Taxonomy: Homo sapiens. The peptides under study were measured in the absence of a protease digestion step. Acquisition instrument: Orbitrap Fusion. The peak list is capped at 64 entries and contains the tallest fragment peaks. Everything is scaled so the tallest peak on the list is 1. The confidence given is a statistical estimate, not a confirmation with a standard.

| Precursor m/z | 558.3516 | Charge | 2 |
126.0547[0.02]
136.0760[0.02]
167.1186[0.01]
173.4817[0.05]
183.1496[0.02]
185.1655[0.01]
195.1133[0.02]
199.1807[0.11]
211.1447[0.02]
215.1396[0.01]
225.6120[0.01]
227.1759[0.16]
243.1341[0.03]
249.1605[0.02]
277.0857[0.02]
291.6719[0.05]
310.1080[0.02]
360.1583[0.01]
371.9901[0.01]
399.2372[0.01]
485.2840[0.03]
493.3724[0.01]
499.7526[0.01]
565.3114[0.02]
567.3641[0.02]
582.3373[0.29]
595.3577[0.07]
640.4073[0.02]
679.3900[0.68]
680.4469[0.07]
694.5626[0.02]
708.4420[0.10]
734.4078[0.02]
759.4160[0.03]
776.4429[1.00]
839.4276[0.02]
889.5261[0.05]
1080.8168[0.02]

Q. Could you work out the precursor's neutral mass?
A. From (m/z − 1.00728) × 2 we get 1114.689 Da.

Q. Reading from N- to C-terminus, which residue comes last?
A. G, that is, glycine.

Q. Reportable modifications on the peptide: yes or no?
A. Modifications to report: none.

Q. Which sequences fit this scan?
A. LLLPPPPRVGG [very high, 99%]

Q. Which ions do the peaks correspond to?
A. y8 (776.4429), y7 (679.3900), y6 (582.3373), b2 (227.1759), a2 (199.1807), y9 (889.5261), y6^2+ (291.6719), y8-NH3 (759.4160), y5 (485.2840), int LP-CO (183.1496), int PP (195.1133), y6-NH3 (565.3114), int LP (211.1447), int PP-CO (167.1186)

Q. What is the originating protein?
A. Integrin alpha-5 (ITGA5, P08648), residues 31 to 41.

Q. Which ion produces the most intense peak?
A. Ion y8 is the peak at m/z 776.4429: the last 8 residues (PPPPRVGG), charge 1+.

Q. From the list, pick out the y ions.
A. y5, y6, y7, y8 and y9.